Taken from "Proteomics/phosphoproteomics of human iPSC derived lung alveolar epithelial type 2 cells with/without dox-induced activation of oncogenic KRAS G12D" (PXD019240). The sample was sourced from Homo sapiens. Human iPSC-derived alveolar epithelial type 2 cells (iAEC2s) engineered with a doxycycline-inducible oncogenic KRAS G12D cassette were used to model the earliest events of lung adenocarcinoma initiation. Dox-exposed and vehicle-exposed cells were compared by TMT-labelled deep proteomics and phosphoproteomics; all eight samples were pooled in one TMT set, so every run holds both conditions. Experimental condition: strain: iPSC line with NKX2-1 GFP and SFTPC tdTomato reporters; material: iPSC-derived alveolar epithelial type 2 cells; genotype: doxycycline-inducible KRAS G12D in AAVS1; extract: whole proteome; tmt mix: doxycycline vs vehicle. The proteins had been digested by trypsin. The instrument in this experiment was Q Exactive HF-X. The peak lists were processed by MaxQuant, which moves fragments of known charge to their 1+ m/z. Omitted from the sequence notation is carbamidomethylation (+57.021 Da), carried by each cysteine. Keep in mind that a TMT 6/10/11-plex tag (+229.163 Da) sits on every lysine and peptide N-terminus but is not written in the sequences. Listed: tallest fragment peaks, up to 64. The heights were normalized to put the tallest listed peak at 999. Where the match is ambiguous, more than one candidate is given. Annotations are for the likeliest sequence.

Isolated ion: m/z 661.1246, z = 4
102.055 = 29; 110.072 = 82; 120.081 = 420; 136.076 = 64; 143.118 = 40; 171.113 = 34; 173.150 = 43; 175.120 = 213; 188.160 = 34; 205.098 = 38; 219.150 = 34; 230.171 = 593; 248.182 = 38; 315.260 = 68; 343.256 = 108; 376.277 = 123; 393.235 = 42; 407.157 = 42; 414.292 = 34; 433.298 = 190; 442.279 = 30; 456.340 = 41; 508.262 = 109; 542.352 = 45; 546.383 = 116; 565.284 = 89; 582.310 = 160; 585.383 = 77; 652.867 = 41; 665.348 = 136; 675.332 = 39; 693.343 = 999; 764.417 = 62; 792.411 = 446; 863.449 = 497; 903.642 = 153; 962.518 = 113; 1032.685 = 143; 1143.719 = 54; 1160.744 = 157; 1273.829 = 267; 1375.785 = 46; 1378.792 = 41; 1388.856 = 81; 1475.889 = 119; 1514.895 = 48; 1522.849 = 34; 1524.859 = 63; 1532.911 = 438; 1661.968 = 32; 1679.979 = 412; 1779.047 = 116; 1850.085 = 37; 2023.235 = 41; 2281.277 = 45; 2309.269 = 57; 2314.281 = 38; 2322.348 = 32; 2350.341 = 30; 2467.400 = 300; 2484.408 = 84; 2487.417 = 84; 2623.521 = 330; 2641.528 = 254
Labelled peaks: 376.277 [y1], 433.298 [y2], 546.383 [y3], 903.642 [y4], 1032.685 [y5], 1160.744 [y6], 1273.829 [y7], 1388.856 [y8], 1475.889 [y9], 1532.911 [y10], 1679.979 [y11], 1779.047 [y12], 1850.085 [y13], 393.235 [b1], 508.262 [b2], 565.284 [b3], 693.343 [b4], 792.411 [b5], 863.449 [b6], 962.518 [b7], 1143.719 [y6-NH3], 1514.895 [y10-H2O], 1661.968 [y11-H2O], 675.332 [b4-H2O], 665.348 [a4], 764.417 [a5], 143.118 [internal VA-CO], 171.113 [internal VA], 205.098 [internal FG], 407.157 [internal FGSD], 102.055 [imm E], 120.081 [imm F], 136.076 [imm Y], 230.171 [tag ion]
Best hit: YDGQVAVFGSDLQEKLGK
Assignment confidence: 99%
Precursor mass error: -1.5 ppm | Matched intensity: 71% | Precursor neutral mass: 2640.469 Da | Order taken from the database: none